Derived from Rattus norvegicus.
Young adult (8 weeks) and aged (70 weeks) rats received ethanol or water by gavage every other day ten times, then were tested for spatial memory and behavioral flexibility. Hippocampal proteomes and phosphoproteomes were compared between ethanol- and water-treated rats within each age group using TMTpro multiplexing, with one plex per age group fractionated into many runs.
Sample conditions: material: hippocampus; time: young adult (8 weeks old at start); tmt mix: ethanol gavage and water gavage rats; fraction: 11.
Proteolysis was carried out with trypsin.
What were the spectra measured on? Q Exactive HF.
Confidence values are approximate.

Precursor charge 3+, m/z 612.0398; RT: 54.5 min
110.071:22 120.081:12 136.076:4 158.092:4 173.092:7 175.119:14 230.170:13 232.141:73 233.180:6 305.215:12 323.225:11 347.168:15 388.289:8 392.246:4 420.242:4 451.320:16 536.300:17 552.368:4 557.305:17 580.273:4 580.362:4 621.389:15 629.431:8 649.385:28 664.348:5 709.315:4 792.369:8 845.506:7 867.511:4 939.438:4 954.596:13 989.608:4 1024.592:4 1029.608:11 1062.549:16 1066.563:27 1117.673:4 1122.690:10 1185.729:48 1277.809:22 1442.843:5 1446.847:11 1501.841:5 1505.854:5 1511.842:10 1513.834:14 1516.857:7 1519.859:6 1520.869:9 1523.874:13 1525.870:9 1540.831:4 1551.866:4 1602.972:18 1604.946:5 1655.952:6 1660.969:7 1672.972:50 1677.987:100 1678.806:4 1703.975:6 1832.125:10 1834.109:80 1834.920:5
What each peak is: 175.12 y1 | 232.14 y2 | 347.17 y3 | 557.31 y5 | 989.61 y6 | 1185.73 y8 | 392.25 b1 | 536.30 b3 | 649.39 b4 | 845.51 b6 | 1277.81 b7 | 1602.97 b10 | 158.09 y1-17 | 621.39 a4 | 1834.11 parent | 629.43 int. PVK[TMTpro] | 954.60 int. PVK[TMTpro]PLN[Deamidated] | 305.22 whole tag
Leading candidate: [TMTpro]-SSGIPVK[TMTpro]PLN[Deamidated]GR, probability 99%
Modifications: a TMTpro tag on the N-terminus, a TMTpro tag on K7 and deamidation on N10; Molecular formula: C69[13C]14H142N18[15N]4O23; Calculated monoisotopic mass: 1833.0969 Da; Precursor mass error: +0.3 ppm; Order taken from the database: S2-G3, P5-V6, P8-L9